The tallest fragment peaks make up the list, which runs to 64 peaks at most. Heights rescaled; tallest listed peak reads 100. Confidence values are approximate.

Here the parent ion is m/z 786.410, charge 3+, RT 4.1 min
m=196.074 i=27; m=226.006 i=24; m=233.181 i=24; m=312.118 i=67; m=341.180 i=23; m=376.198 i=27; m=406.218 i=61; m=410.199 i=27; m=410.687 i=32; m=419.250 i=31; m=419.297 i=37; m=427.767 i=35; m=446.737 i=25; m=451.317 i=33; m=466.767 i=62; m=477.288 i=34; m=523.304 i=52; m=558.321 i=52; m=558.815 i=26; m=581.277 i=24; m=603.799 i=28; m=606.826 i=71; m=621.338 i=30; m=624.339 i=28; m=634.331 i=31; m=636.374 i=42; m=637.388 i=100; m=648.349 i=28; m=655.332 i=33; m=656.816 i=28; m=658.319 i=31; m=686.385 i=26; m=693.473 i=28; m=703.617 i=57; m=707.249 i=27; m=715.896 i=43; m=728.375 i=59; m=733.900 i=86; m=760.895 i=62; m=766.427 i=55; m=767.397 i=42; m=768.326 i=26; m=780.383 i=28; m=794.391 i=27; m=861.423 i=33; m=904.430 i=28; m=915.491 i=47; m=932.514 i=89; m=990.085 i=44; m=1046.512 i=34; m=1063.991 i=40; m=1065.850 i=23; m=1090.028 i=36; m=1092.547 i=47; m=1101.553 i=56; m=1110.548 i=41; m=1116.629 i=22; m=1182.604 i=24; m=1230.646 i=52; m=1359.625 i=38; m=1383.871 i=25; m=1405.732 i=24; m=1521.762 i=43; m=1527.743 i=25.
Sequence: (+304.21)-RVEQDLAMGTDAEGEK(+304.21)
Confidence in the match: 0.99
Mods: a TMTpro tag on the N-terminus and a TMTpro tag on K16 | Elemental formula: C86[13C]14H167N23[15N]4O35S | Matched intensity: 31% | Source protein: Syntaxin-binding protein 1 (STXBP1, P61764) | Location: 367-382 | Species: Homo sapiens | Peptide ends: one end was not made by the enzyme | Stretches of unproven order: R1-D5, G9-T10, G14-E15
Annotation: 451.317 (y1), 637.388 (y3), 766.427 (y4), 1110.548 (y8), 656.816 (y10 2+), 932.514 (b5), 466.767 (b5 2+), 523.304 (b6 2+), 1116.629 (b7), 558.815 (b7 2+), 624.339 (b8 2+), 1405.732 (b10), 760.895 (b11 2+), 1092.547 (y8-H2O), 915.491 (b5-NH3), 1230.646 (b8-NH3)

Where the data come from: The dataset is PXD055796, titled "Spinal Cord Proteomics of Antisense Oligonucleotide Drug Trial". This one is from Homo sapiens. Sample details: run type: fraction series; material: spinal cord tissue; extract: high-pH reversed-phase peptide fraction; fraction: 49. Enzyme used for proteolysis: trypsin. How were the spectra acquired? On Orbitrap Astral, using HCD.